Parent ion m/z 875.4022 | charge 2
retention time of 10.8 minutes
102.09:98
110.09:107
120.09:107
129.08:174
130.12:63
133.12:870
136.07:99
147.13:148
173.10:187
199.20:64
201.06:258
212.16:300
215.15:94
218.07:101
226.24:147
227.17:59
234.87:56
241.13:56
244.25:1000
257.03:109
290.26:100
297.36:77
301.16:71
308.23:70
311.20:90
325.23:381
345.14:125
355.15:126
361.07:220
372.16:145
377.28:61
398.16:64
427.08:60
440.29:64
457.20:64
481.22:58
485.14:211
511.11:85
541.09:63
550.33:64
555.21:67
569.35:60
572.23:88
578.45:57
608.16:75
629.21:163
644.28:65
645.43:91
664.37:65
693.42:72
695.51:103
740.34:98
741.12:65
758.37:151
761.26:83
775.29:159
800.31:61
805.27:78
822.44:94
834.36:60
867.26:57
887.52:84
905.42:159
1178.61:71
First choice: AEC[+57.0215]PNLC[+57.0215]FEGNLTPK - high
Cleavages seen: 9 of 14
Fragment annotation:
120.09,imm F
129.08,y1-H2O
147.13,y1
173.10,a2
201.06,b2
244.25,y2
345.14,y3
361.07,b3
440.29,y4-H2O
572.23,b5 or y5
629.21,y6
695.51,y12^2
740.34,y7-H2O
758.37,y7
775.29,y13^2
887.52,y8-H2O
905.42,y8
1178.61,y10

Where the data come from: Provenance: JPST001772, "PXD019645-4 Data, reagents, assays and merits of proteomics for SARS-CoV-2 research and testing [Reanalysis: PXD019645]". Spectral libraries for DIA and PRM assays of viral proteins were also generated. Enzymatic digestion was performed using trypsin. MS instrument: Orbitrap Fusion Lumos. Low-resolution MS/MS; allow 0.5 m/z on fragment masses.